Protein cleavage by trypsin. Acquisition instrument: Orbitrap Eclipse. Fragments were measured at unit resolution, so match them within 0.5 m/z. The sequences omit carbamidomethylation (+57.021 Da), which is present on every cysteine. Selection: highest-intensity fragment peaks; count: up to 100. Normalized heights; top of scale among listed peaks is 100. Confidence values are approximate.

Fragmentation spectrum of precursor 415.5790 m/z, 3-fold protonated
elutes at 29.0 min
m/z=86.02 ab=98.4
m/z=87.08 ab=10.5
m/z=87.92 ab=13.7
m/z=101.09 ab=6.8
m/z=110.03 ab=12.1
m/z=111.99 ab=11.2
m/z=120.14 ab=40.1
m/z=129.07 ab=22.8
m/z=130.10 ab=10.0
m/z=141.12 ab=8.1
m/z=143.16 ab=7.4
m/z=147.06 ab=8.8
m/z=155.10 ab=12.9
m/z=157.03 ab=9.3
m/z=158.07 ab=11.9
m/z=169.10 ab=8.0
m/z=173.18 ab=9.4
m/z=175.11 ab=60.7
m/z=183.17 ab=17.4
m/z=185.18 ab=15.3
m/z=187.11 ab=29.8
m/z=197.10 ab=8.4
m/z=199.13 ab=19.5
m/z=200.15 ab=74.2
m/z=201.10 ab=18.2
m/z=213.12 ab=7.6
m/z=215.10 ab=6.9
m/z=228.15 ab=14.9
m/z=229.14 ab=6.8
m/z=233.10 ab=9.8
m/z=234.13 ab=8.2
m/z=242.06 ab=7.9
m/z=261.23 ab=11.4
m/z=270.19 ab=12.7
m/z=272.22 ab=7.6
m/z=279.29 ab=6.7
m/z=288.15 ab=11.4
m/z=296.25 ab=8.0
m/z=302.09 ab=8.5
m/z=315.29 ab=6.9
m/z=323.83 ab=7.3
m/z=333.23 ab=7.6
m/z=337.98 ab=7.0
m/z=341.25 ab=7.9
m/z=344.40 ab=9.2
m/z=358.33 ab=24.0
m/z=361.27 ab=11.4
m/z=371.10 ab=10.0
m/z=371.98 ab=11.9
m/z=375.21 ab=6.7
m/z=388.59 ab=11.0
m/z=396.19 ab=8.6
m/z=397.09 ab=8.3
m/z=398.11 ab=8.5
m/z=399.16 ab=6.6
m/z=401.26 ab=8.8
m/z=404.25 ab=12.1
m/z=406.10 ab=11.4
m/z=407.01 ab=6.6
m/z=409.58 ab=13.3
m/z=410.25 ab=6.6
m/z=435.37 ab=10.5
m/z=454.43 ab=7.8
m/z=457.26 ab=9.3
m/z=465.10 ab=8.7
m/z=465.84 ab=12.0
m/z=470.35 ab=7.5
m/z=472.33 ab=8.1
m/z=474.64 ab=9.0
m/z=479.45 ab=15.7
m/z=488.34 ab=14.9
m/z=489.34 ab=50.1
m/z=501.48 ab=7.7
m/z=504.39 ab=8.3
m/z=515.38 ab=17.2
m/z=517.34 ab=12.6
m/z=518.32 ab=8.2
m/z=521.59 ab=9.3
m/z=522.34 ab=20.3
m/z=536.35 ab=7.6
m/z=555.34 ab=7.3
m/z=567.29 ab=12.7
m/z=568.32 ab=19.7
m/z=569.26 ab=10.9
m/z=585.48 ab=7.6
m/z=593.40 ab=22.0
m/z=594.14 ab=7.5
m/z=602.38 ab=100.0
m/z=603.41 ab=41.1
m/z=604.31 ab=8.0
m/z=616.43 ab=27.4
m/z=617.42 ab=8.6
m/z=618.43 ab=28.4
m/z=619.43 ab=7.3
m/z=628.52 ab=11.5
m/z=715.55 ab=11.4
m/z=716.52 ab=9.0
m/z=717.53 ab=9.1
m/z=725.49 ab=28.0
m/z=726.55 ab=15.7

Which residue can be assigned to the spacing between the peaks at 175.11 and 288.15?
The gap amounts to 113.04; the matching residue is leucine or isoleucine (L/I) at residue mass 113.08.

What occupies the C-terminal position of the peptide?
Arginine (R).

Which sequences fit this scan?
LSLSEILSNIR
Reliability: confident, 99%

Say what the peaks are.
| m/z | ion |
|---|---|
| 602.38 | y5 |
| 86.02 | immonium L/I |
| 175.11 | y1 |
| 489.34 | y4 |
| 603.41 | y5 M+1 |
| 358.33 | y6++ |
| 479.45 | b9++ |
| 715.55 | y6 |
| 288.15 | y2 |
| 173.18 | a2 |
| 401.26 | b4 |

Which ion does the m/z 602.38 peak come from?
mz=602.38; ion=y5; description=the last 5 residues (LSNIR), charge 1+

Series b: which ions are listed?
b4 and b9.

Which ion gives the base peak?
You are looking at y5 at m/z 602.38, which corresponds to the last 5 residues (LSNIR), charge 1+.